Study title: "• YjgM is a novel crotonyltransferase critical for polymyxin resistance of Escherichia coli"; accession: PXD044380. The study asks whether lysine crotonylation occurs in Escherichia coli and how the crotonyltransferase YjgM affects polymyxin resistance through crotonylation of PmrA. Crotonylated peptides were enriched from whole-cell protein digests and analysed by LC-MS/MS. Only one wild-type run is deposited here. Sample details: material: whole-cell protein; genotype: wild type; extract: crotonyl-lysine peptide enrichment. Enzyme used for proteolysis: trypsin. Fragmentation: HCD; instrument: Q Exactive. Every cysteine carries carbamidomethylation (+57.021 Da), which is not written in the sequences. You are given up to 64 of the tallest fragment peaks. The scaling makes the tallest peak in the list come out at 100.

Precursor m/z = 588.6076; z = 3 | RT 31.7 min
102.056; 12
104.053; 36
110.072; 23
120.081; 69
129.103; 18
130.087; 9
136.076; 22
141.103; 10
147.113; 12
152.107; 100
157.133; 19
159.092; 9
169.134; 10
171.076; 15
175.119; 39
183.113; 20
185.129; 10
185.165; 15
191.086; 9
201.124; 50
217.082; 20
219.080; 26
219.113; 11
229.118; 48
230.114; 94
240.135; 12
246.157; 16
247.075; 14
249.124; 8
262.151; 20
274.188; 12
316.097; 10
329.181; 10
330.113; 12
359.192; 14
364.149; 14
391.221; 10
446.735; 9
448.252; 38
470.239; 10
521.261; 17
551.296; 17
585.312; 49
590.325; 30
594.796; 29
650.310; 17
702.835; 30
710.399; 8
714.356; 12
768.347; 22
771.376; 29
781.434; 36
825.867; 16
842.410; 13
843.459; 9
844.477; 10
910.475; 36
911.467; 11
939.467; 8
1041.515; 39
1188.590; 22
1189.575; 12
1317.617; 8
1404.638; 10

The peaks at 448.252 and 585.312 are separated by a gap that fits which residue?
The separation is 137.060, consistent with histidine (H) at residue mass 137.059.

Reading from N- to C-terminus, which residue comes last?
R, that is, arginine.

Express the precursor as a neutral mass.
Using (m/z − 1.00728) × 3, the mass is 1762.801 Da.

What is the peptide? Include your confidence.
IDMSEFMEK(+68.03)HSVSR, 0.99

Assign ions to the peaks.
175.119  y(1)+
262.151  y(2)+
448.252  y(4)+
585.312  y(5)+
781.434  y(6)+
391.221  y(6)++
910.475  y(7)+
1041.515  y(8)+
521.261  y(8)++
1188.590  y(9)+
594.796  y(9)++
1317.617  y(10)+
702.835  y(11)++
768.347  y(12)++
825.867  y(13)++
229.118  b(2)+
446.735  y(7)-H2O++
650.310  y(10)-H2O++
201.124  a(2)+
191.086  internal-MS-CO
217.082  internal-SE
219.080  internal-MS
247.075  internal-DM
364.149  internal-SEF
102.056  imm E
104.053  imm M
110.072  imm H
120.081  imm F

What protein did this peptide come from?
Chaperone protein ClpB (clpB, P63285), residues 632 to 645.

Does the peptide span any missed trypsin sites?
Count: 0.

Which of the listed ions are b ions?
b2.